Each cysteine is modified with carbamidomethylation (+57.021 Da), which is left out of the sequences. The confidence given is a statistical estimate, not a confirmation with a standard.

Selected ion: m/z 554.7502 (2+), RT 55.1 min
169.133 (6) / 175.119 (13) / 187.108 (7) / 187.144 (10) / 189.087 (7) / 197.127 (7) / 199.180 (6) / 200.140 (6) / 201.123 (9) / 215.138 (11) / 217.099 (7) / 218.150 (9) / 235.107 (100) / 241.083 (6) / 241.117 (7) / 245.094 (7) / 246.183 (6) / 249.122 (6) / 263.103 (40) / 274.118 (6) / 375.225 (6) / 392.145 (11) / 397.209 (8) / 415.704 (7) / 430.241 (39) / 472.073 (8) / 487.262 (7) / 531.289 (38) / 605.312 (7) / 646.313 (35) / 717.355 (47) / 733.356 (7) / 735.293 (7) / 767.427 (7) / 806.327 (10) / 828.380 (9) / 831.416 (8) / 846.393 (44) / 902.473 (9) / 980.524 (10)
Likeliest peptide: DFEADTPTGR
Chance of being right: 0.99
Not ruled out: none close
Modified residues: none; Calculated monoisotopic mass: 1107.4833 Da; Intensity explained: 64%; Bond coverage: 6 of 9; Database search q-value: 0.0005; Source protein: Transketolase (tkt, O67642); Position in protein: 417-426; Taxon: Aquifex aeolicus; Specificity: one end was not made by the enzyme
Ions assigned:
169.133 (6) <?> / 175.119 (13) <y1+> / 187.108 (7) <?> / 187.144 (10) <?> / 189.087 (7) <?> / 197.127 (7) <?> / 199.180 (6) <?> / 200.140 (6) <?> / 201.123 (9) <?> / 215.138 (11) <?> / 217.099 (7) <?> / 218.150 (9) <?> / 235.107 (100) <a2+> / 241.083 (6) <?> / 241.117 (7) <?> / 245.094 (7) <b2-H2O+> / 246.183 (6) <?> / 249.122 (6) <?> / 263.103 (40) <b2+> / 274.118 (6) <?> / 375.225 (6) <?> / 392.145 (11) <b3+> / 397.209 (8) <?> / 415.704 (7) <?> / 430.241 (39) <y4+> / 472.073 (8) <?> / 487.262 (7) <?> / 531.289 (38) <y5+> / 605.312 (7) <?> / 646.313 (35) <y6+> / 717.355 (47) <y7+> / 733.356 (7) <?> / 735.293 (7) <?> / 767.427 (7) <?> / 806.327 (10) <?> / 828.380 (9) <y8-H2O+> / 831.416 (8) <?> / 846.393 (44) <y8+> / 902.473 (9) <?> / 980.524 (10) <?>

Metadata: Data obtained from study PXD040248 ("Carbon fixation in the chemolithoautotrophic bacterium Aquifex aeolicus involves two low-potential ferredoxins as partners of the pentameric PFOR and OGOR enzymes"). organism=Aquifex aeolicus. Experimental condition: strain: VF5; material: cells; medium: SME mineral medium with thiosulfate under H2/CO2; time: late exponential phase; extract: total protein extract (5% SDS), S-Trap digestion. Digestion protease: trypsin. Mass spectrometer Q Exactive, fragmentation HCD.